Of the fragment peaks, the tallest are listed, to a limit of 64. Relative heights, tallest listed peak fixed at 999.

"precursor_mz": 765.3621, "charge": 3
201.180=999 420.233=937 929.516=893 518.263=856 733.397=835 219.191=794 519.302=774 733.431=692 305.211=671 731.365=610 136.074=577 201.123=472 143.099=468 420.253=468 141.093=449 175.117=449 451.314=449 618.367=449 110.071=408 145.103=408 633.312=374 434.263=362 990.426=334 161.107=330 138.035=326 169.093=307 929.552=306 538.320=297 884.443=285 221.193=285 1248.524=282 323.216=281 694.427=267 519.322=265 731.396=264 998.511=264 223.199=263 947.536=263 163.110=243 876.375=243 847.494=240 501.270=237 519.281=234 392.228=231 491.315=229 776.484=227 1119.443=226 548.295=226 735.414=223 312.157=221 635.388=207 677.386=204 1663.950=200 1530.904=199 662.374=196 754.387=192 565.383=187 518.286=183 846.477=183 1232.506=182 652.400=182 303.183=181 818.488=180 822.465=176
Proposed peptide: (+304.21)-DVVDLTVEENNEDSQQR
P(correct): 99%
Formula: C86[13C]7H152N27[15N]O39
Error: -14.5 ppm
Backbone bonds with an ion: 13 of 16
Protein: Nuclear matrix constituent protein 1-like protein (Ahy_A04g017346, A0A445DAS1)
Location: 832-848
Observed mass: 2293.064 Da
Order not fixed by the main ion series: N11-D13, S14-Q15
Fragment ions:
* 175.117 = y1
* 303.183 = y2
* 518.263 = y4
* 876.375 = y7
* 990.426 = y8
* 1119.443 = y9
* 1248.524 = y10
* 420.233 = b1
* 519.302 = b2
* 618.367 = b3
* 733.397 = b4
* 846.477 = b5
* 947.536 = b6
* 929.516 = b6-H2O
* 491.315 = a2
* 818.488 = a5
* 305.211 = cleaved tag

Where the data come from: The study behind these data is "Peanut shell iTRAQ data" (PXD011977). This one is from Arachis hypogaea. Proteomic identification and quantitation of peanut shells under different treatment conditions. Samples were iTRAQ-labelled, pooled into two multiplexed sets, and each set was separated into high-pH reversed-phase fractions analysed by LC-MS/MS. Recorded for this sample: run type: fraction series; material: shell; extract: high-pH reversed-phase peptide fraction; itraq channels: mixed treatment conditions. Cleavage enzyme: trypsin. Source instrument: TripleTOF 5600.